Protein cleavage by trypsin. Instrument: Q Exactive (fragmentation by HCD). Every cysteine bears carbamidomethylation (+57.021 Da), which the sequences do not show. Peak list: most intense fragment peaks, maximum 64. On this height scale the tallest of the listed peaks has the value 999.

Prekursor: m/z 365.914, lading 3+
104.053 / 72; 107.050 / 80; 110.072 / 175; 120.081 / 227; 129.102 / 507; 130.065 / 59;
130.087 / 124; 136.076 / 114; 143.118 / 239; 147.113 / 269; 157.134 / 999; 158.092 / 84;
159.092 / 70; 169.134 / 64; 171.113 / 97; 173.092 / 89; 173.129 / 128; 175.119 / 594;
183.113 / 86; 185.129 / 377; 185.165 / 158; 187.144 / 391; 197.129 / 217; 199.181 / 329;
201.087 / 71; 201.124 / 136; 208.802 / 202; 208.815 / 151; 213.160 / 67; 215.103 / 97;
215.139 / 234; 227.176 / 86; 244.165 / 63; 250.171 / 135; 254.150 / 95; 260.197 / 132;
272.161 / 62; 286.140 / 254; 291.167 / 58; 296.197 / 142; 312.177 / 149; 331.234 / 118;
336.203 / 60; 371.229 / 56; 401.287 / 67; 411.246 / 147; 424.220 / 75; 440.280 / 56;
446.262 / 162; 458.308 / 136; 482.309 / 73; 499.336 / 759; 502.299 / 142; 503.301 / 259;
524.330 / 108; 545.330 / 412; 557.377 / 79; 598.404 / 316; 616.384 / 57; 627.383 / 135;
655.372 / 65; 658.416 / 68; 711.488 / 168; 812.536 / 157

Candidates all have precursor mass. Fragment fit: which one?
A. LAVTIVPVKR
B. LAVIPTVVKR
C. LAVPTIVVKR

Chosen: A (LAVTIVPVKR). A count of matched b and y ions gives 7 for A, 3 for B and 3 for C.

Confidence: secure, 99%
What each peak is:
- a(2), 157.134
- y(1)-NH3, 158.092
- y(1), 175.119
- b(2), 185.129
- y(4)++, 250.171
- int(AVT-H2O), 254.150
- int(AVT), 272.161
- int(VPV), 296.197
- y(4)-NH3, 482.309
- y(4), 499.336
- y(5), 598.404
- y(6), 711.488
- y(7), 812.536